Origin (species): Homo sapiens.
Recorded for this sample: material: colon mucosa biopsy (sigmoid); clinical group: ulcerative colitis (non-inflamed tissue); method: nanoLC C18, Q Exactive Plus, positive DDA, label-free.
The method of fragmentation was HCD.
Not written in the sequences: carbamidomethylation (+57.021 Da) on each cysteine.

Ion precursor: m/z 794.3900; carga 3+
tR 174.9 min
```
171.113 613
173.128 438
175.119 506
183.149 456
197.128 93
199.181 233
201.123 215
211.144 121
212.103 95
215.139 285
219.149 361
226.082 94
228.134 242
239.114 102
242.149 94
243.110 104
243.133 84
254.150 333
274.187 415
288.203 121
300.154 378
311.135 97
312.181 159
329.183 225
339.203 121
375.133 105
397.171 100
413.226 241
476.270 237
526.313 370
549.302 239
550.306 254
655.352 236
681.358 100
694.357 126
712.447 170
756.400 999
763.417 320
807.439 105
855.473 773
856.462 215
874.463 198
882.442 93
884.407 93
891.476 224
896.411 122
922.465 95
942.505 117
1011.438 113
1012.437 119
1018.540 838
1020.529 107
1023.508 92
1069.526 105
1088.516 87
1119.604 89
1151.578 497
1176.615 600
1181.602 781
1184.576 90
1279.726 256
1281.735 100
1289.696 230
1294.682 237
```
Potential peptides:
1. GTINQQAMDQLYYVTELTHR - 0.98
Modified residues: none; Chemical formula: C103H161N29O34S; Calculated monoisotopic mass: 2380.1481 Da; Precursor error: +0.0 ppm; Matched intensity: 37%; Bond coverage: 10 of 19; Order taken from the database: G1-Q10
Ions assigned: 175.119 [y1], 312.181 [y2], 413.226 [y3], 526.313 [y4], 655.352 [y5], 756.400 [y6], 855.473 [y7], 1018.540 [y8], 1181.602 [y9], 1294.682 [y10], 254.150 [b3-H2O], 329.183 [int TIN], 375.133 [int MDQ]